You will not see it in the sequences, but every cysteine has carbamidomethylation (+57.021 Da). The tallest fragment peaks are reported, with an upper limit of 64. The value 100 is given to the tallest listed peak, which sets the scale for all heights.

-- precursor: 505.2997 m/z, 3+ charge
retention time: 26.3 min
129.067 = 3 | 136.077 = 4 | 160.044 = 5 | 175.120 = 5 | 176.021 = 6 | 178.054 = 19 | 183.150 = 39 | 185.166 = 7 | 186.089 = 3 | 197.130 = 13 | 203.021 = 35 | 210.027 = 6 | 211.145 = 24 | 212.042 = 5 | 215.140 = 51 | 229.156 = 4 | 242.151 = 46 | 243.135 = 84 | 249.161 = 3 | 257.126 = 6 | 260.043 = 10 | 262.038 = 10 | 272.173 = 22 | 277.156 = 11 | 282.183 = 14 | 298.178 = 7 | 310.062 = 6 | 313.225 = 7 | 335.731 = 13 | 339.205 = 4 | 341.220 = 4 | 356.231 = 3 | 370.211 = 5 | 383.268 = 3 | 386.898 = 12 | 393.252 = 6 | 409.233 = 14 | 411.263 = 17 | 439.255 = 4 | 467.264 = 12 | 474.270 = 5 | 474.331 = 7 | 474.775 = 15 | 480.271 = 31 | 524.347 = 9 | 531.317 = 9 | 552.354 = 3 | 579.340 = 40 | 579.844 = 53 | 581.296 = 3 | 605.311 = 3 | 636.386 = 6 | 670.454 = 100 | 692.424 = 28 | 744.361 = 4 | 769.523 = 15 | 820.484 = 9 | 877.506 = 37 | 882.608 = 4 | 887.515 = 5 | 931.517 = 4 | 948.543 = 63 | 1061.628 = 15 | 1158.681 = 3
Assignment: LEIPLAGQIVAHPR
ID confidence: 99%
Other candidates: n/a
Mods: none
Chemical formula: C69H116N20O18
Explained intensity: 65%
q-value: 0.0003
Measured neutral mass: 1512.877 Da
Order not shown by the fragments: L1-E2
Peak assignments:
ion	m/z
b2	243.135
y9	948.543
y11++	579.844
a2	215.140
internal-QI	242.151
y5	579.340
internal-IP-CO	183.150
y8	877.506
y4	480.271
y6	692.424
internal-IP	211.145
y2	272.173
y10	1061.628
y9++	474.775
y3	409.233
internal-PLA	282.183
y11+++	386.898
internal-PLAGQ	467.264
y10++	531.317
y7	820.484
internal-AGQ	257.126
y12++	636.386
internal-LAGQ	370.211
y1	175.120
y9-NH3	931.517
internal-QIV	341.220
internal-PLAG	339.205
y8++	439.255
y11	1158.681
internal-AG	129.067
internal-GQ	186.089

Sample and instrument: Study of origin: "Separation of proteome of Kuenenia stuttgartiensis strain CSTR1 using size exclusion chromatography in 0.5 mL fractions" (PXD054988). The sample was obtained from Candidatus Kuenenia stuttgartensis. The sample: run type: fraction series; strain: CSTR1; material: cell extract; extract: size exclusion fraction F3 (0.5 mL); fraction: F3. Digest: trypsin. Setup: Orbitrap Fusion, HCD.